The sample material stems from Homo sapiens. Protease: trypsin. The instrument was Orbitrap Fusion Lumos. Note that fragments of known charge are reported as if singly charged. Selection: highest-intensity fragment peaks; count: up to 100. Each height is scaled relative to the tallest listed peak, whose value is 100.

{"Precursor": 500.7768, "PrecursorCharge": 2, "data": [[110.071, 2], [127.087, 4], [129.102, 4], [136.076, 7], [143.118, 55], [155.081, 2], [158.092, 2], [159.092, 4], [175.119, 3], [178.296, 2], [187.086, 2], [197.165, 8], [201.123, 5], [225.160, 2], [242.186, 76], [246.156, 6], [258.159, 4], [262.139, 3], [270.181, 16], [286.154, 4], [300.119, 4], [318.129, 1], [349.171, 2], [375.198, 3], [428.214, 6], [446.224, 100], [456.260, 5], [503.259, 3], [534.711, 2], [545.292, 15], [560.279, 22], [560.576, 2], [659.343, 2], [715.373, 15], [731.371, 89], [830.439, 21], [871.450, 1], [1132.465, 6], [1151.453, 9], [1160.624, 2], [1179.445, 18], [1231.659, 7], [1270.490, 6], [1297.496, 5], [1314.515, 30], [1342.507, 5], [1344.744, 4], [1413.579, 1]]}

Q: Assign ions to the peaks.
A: y_2 +DK 262.139, y_3 +S 349.171, y_4 +P 446.224, y_5 +V 545.292, y_6 +W 731.371, y_7 +V 830.439, b_2 +(+57.02)-LV 270.181, b_3 +W 456.260, y_1-H2O 129.102, y_4-H2O 428.214, a_1 143.118, a_2 242.186, int. VW-CO 258.159, int. VW 286.154, int. PSD 300.119, imm W 159.092

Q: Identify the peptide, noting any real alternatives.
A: (+57.02)-LVWVPSDK
Probability correct: 0.85

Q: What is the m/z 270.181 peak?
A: At m/z 270.181 the ion is b_2, which denotes the first 2 residues (LV), charge 1+.

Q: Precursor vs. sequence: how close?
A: The deviation from the calculated m/z of 500.7767 is +0.1 ppm.